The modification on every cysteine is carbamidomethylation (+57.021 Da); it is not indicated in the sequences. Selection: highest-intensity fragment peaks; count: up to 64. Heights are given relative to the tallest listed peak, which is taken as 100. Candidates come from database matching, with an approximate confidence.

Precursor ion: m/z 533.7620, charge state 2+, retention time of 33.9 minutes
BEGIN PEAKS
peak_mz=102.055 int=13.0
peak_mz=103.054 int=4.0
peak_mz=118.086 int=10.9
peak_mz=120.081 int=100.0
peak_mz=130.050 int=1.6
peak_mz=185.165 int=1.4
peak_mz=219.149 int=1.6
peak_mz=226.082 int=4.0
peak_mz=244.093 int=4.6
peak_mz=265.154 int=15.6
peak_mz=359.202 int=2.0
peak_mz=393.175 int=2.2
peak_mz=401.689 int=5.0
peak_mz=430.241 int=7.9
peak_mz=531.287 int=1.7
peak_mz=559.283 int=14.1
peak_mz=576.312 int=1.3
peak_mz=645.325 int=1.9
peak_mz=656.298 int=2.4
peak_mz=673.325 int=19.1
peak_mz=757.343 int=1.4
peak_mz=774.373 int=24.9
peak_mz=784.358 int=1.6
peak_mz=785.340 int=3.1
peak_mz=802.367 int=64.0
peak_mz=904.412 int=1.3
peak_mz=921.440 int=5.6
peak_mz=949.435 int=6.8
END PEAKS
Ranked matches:
1. RTTAENEFV, 0.99
Mods: none
Elemental formula: C45H71N13O17
Calculated mass: 1065.5091 Da
Matched intensity: 96%
Backbone bonds with an ion: 6 of 8
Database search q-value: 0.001
Observed mass: 1065.509 Da
Stretches of unproven order: R1-T3
Peak assignments:
E immonium: 102.055
y1+: 118.086
F immonium: 120.081
int. EN-H2O: 226.082
int. EN: 244.093
y2+: 265.154
b3+: 359.202
b7-NH3++: 393.175
b7++: 401.689
b4+: 430.241
a5+: 531.287
b5+: 559.283
b6-NH3+: 656.298
b6+: 673.325
a7+: 774.373
b7-H2O+: 784.358
b7-NH3+: 785.340
b7+: 802.367
a8+: 921.440
b8+: 949.435

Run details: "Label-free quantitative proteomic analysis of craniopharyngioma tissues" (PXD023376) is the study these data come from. Taxon: Homo sapiens. Sample details: material: tumor tissue; clinical group: papillary craniopharyngioma. The proteins were cleaved with trypsin. Instrument and fragmentation method: Q Exactive Plus, HCD.